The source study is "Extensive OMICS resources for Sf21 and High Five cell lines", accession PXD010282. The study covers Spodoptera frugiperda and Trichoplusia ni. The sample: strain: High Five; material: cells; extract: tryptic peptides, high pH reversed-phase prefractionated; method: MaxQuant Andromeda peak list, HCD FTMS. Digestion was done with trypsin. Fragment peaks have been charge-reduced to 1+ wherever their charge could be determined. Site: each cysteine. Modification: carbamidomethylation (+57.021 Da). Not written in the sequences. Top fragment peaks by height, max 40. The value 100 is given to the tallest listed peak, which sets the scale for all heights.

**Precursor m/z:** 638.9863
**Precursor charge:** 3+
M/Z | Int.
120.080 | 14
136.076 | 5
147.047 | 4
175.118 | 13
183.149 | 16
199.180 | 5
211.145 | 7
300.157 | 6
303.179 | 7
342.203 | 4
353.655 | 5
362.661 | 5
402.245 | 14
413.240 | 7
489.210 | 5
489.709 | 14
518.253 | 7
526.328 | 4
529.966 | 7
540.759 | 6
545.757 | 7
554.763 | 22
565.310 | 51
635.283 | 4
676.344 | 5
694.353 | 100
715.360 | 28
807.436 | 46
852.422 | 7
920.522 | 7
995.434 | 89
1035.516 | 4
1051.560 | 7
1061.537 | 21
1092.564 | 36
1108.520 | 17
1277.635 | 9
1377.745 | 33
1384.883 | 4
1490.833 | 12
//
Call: FNHSHTVGDLLEYVQR - confident, 99%
Mods: none
Molecular formula: C85H127N25O26
Calculated mass: 1913.9384 Da
Precursor mass error: -0.7 ppm
Bonds covered: 9 of 15
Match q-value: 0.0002
Protein match: NSFL1 cofactor p47 (LOC113495987, A0A7E5VRP3)
Neutral mass: 1913.937 Da
Stretches of unproven order: F1-T6, G8-D9
Fragment assignments: 175.12 y1 +R, 303.18 y2 +Q, 402.25 y3 +V, 565.31 y4 +Y, 694.35 y5 +E, 807.44 y6 +L, 920.52 y7 +L, 1092.56 y9 +GD, 362.66 b6²⁺, 995.43 b9 +VGD, 1108.52 b10 +L, 554.76 b10²⁺, 676.34 y5-H2O, 353.66 b6-H2O²⁺, 489.21 b9-H2O²⁺, 489.71 b9-NH3²⁺, 545.76 b10-H2O²⁺, 342.20 DLL internal, 120.08 F immonium, 136.08 Y immonium